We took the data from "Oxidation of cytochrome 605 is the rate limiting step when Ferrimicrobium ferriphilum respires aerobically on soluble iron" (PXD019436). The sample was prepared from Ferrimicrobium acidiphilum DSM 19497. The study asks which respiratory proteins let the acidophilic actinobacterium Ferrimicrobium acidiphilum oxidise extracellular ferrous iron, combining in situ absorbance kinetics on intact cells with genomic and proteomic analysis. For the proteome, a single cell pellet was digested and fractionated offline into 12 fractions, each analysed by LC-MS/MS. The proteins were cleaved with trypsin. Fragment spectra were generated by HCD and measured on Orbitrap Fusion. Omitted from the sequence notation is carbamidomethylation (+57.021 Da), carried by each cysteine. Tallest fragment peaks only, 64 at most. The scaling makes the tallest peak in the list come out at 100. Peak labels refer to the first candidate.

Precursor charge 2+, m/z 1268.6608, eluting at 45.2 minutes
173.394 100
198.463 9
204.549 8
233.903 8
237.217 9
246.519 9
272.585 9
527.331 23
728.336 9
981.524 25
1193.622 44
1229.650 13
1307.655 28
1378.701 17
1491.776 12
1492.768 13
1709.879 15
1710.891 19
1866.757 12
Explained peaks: 527.331 [y5], 981.524 [y9], 1193.622 [y11], 1229.650 [b12], 1307.655 [y12], 1378.701 [y13], 1491.776 [y14], 1492.768 [y14 iso1], 1709.879 [y16], 1710.891 [y16 iso1]
Assignment: LM(+15.99)AADPIVFALANPDPEIDPALAR
Posterior probability: 90%
Competing matches: none
Mods: oxidation on M2; Calculated monoisotopic mass: 2535.3043 Da; Precursor error: +1.1 ppm; Share of listed intensity explained: 55%; Backbone bonds with an ion: 7 of 23; Protein match: NAD-dependent malic enzyme (FEAC_08740, A0A0D8FVY8); Location: 349-372; Protein's organism: Ferrimicrobium acidiphilum; Observed mass: 2535.307 Da; Residues whose order the peaks leave open: L1-V8, F9-A10, P14-D15, P16-D19, P20-R24